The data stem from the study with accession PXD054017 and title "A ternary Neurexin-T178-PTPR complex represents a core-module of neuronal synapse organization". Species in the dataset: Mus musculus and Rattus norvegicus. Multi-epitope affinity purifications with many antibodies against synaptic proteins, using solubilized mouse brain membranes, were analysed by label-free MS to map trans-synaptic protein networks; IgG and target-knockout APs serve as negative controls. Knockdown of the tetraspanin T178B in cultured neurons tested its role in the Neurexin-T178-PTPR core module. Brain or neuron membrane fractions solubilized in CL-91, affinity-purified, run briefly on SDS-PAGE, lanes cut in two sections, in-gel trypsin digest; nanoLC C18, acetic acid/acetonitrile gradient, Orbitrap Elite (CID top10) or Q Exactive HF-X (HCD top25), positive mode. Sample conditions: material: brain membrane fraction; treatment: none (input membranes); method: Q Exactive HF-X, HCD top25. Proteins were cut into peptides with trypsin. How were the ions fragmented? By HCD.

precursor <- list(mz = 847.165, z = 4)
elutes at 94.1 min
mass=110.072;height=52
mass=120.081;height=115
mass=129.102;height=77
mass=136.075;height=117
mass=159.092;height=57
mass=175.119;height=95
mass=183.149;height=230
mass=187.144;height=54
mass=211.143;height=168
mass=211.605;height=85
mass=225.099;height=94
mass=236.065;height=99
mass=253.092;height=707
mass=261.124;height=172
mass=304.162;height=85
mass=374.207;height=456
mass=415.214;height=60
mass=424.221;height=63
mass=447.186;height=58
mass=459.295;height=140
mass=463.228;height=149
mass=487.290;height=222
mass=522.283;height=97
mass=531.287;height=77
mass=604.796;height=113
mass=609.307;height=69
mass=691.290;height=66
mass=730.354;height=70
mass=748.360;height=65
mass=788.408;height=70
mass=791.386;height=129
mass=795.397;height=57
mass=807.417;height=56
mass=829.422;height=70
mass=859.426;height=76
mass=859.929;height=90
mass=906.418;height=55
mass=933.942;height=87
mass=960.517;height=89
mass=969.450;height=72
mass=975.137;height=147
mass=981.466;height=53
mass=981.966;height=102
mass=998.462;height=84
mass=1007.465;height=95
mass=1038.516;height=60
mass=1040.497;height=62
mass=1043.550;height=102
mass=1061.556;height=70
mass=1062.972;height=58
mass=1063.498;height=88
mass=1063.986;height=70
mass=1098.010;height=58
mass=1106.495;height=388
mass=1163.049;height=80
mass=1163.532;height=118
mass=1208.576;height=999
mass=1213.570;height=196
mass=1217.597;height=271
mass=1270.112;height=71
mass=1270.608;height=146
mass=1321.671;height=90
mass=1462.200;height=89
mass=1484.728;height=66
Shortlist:
1. DHPIPSTVITISEEYDDKQPLTSKEEEER 99%
Calculated mass: 3384.6209 Da | Matched intensity: 54% | Backbone bonds with an ion: 16 of 28 | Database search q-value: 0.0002 | Precursor neutral mass: 3384.631 Da | Order not fixed by the main ion series: D1-H2, P3-I4, P5-T7, Y15-Q19, P20-L21, S23-K24
Assigned peaks: 110.072 (immonium H), 136.075 (immonium Y), 175.119 (y1), 183.149 (int(PI-28)), 211.143 (int(PI)), 225.099 (a2), 253.092 (b2), 304.162 (y2), 415.214 (b8-18^2), 424.221 (b8^2), 463.228 (b4), 522.283 (b10-18^2), 531.287 (b10^2), 609.307 (y10^2), 691.290 (y5), 730.354 (b7-18), 748.360 (b7), 829.422 (b8-18), 906.418 (y7), 933.942 (y15^2), 960.517 (b9), 975.137 (y25^3), 998.462 (y16^2), 1007.465 (y8), 1043.550 (b10-18), 1061.556 (b10), 1062.972 (y17^2), 1098.010 (y18-17^2), 1106.495 (y18^2), 1163.049 (y19^2), 1163.532 (y19^2 isotope), 1213.570 (y20^2), 1217.597 (y10), 1270.112 (y21^2), 1270.608 (y21^2 isotope), 1462.200 (y25^2)